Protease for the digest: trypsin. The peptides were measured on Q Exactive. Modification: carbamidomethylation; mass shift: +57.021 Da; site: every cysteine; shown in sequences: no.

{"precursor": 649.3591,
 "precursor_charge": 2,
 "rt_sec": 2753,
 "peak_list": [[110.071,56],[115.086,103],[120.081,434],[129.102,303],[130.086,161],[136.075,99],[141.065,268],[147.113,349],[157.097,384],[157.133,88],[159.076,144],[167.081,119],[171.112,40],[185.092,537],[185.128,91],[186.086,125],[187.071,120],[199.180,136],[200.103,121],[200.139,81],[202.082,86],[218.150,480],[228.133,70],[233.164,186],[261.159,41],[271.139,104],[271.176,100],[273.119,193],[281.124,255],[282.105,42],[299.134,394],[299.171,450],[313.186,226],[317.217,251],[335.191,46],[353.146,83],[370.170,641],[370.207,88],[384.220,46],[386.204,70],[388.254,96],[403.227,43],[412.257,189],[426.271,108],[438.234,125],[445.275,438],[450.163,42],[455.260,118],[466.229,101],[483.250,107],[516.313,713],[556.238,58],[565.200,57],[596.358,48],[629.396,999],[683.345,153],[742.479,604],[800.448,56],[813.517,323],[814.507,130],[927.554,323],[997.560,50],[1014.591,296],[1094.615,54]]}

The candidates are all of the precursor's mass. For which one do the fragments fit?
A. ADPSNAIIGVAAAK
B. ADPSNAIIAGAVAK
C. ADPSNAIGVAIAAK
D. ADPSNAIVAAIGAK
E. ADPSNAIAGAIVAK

Answer: B
Matched b and y ions per candidate: 10 for A, 13 for B, 9 for C, 10 for D and 10 for E.

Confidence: 99%
What each peak is: y7 629.396 | y6 516.313 | int. PSNA 370.170 | y8 742.479 | int. PS 185.092 | y2 218.150 | int. NAI 299.171 | y5 445.275 | int. PSN 299.134 | int. PS-CO 157.097 | y1 147.113 | y9 813.517 | y10 927.554 | y1-H2O 129.102 | y11 1014.591 | int. PSN-H2O 281.124 | y3 317.217 | int. IAGA 313.186 | int. SNA 273.119 | int. NAII 412.257 | y1-NH3 130.086 | a2 159.076 | int. NA 186.086 | int. AGA 200.103 | b2 187.071 | int. PS-H2O 167.081 | y4 388.254 | int. AI 185.128 | int. AI-CO 157.133 | int. SN 202.082 | b4-H2O 353.146 | y2-H2O 200.139 | int. GAV 228.133 | int. SNAI 386.204 | b6 556.238 | y12-NH3 1094.615 | y11-NH3 997.560 | int. AV 171.112